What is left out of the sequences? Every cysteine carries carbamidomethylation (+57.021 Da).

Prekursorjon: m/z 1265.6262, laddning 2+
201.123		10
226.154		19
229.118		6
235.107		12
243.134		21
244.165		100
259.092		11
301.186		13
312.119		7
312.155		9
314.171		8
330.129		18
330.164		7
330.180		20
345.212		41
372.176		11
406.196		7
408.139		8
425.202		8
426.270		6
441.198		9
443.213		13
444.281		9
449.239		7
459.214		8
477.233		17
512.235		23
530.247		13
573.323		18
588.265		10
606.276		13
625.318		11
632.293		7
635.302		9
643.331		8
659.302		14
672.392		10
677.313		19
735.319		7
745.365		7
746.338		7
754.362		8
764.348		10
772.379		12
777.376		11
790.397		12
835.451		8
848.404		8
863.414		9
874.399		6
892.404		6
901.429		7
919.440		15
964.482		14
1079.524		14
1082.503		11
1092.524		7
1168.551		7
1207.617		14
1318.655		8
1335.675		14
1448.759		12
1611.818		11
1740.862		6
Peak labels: 244.165: y2+ +PK | 345.212: y3+ +T | 444.281: y4+ +V | 573.323: y5+ +E | 672.392: y6+ +V | 835.451: y7+ +Y | 1079.524: y9+ +DE | 1207.617: y10+ +K | 1335.675: y11+ +Q | 1448.759: y12+ +I | 1611.818: y13+ +Y | 1740.862: y14+ +E | 235.107: b2+ +FS | 477.233: b4+ +LE | 606.276: b5+ +E | 677.313: b6+ +A | 790.397: b7+ +L | 919.440: b8+ +E | 1082.503: b9+ +Y | 848.404: b14++ | 226.154: y2-H2O+ | 426.270: y4-H2O+ | 1318.655: y11-NH3+ | 330.180: b3-H2O+ | 588.265: b5-H2O+ | 659.302: b6-H2O+ | 772.379: b7-H2O+ | 901.429: b8-H2O+ | 449.239: a4+ | 201.123: internal SL | 229.118: internal VE | 243.134: internal LE | 259.092: internal EE | 312.119: internal EEA-H2O | 312.155: internal SLE-H2O | 314.171: internal EAL | 330.129: internal EEA | 330.164: internal SLE | 372.176: internal LEE | 406.196: internal LEY | 408.139: internal DEY | 443.213: internal LEEA
Putative IDs:
1) FSLEEALEYIQKDEYVEVTPK, 99%
Modifications: none | Monoisotopic mass: 2529.2527 Da | Precursor error: -5.8 ppm | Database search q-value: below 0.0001 | Taxon: Flavobacterium johnsoniae

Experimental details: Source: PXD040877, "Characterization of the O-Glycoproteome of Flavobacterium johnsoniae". The analysed material came from Flavobacterium johnsoniae UW101. Experimental condition: strain: UW101; material: soluble fraction; extract: SDS-PAGE gel bands, trypsin digest. The enzyme used for digestion was trypsin. The spectra were recorded on Orbitrap Fusion Lumos.